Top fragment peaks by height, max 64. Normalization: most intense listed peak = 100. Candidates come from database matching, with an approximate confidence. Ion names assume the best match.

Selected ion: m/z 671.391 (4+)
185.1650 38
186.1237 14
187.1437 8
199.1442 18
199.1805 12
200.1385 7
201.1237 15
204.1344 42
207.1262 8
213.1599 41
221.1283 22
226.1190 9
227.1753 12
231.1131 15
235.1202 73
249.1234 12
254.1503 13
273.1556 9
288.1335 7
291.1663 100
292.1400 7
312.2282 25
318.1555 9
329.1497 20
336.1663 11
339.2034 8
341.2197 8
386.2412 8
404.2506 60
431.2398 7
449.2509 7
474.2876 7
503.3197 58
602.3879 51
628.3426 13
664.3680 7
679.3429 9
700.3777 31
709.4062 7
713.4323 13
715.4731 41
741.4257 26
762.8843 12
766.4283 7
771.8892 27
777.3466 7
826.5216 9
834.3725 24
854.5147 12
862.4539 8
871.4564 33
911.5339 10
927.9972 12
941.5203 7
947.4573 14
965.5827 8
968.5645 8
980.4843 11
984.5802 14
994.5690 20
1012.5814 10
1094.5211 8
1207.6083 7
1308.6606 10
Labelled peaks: 204.1344 is y2 +GK | 291.1663 is y3 +S | 404.2506 is y4 +L | 503.3197 is y5 +V | 602.3879 is y6 +V | 715.4731 is y7 +L | 200.1385 is b2 +AK | 664.3680 is b11(2+) | 871.4564 is b15(2+) | 927.9972 is b16(2+) +L | 186.1237 is y2-H2O | 273.1556 is y3-H2O | 386.2412 is y4-H2O | 862.4539 is b15-H2O(2+) | 312.2282 is internal-LVV | 318.1555 is internal-PHT-H2O | 336.1663 is internal-PHT | 339.2034 is internal-LPQ | 449.2509 is internal-PHTI | 709.4062 is internal-PHTIFL
Candidate: AKPHTIFLPQH[Carbamidomethyl]IDADLILVVLSGK
Reliability: 0.15
Also possible: AKPH[Carbamidomethyl]TIFLPQHIDADLILVVLSGK (confidence 0.15); AK[Carbamidomethyl]PHTIFLPQHIDADLILVVLSGK (confidence 0.05)
Precursor neutral mass: 2681.535 Da

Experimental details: Digest: trypsin. How were the ions fragmented? By HCD.